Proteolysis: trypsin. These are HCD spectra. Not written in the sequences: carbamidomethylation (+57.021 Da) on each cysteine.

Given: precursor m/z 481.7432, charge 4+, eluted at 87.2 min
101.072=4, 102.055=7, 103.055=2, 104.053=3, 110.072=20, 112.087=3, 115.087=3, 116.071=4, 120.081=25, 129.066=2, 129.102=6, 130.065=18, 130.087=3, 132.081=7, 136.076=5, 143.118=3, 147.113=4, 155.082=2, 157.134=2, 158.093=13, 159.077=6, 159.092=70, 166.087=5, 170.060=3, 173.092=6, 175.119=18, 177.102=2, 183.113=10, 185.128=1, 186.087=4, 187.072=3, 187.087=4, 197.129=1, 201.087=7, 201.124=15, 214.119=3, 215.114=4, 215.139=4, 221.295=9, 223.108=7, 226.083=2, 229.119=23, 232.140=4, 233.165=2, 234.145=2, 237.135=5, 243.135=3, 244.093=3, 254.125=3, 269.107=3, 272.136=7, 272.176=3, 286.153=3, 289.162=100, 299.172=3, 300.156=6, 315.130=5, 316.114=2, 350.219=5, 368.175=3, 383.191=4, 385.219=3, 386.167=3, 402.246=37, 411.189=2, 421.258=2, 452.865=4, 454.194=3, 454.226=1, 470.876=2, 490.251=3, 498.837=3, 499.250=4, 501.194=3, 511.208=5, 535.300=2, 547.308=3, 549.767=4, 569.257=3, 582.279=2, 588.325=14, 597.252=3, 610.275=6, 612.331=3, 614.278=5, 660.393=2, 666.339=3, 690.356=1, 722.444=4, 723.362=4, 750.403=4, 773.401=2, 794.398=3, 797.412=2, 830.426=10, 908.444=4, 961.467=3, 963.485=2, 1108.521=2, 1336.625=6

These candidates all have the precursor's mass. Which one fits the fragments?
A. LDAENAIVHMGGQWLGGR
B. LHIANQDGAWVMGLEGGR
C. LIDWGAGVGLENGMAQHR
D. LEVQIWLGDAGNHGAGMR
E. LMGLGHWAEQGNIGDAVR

Option: A; peptide: LDAENAIVHMGGQWLGGR.

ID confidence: 0.99
Explained peaks: {"175.119": "y(1)", "232.140": "y(2)", "289.162": "y(3)", "402.246": "y(4)", "588.325": "y(5)", "773.401": "y(7)", "830.426": "y(8)", "961.467": "y(9)", "549.767": "y(10)++", "229.119": "b(2)", "300.156": "b(3)", "614.278": "b(6)", "963.485": "b(9)", "1336.625": "b(13)", "158.093": "y(1)-NH3", "215.114": "y(2)-NH3", "272.136": "y(3)-NH3", "385.219": "y(4)-NH3", "286.153": "y(5)-NH3++", "411.189": "b(4)-H2O", "597.252": "b(6)-NH3", "201.124": "a(2)", "157.134": "internal-AI-CO", "159.077": "internal-DA-CO", "173.092": "internal-AE-CO", "185.128": "internal-AI", "186.087": "internal-NA", "187.072": "internal-DA", "201.087": "internal-AE", "226.083": "internal-EN-H2O", "237.135": "internal-VH", "244.093": "internal-EN", "269.107": "internal-HM", "299.172": "internal-NAI", "315.130": "internal-AEN", "316.114": "internal-DAE", "350.219": "internal-IVH", "368.175": "internal-VHM", "386.167": "internal-AENA", "421.258": "internal-AIVH", "101.072": "immonium Q", "102.055": "immonium E", "104.053": "immonium M", "110.072": "immonium H", "112.087": "immonium R-NH3", "159.092": "immonium W"}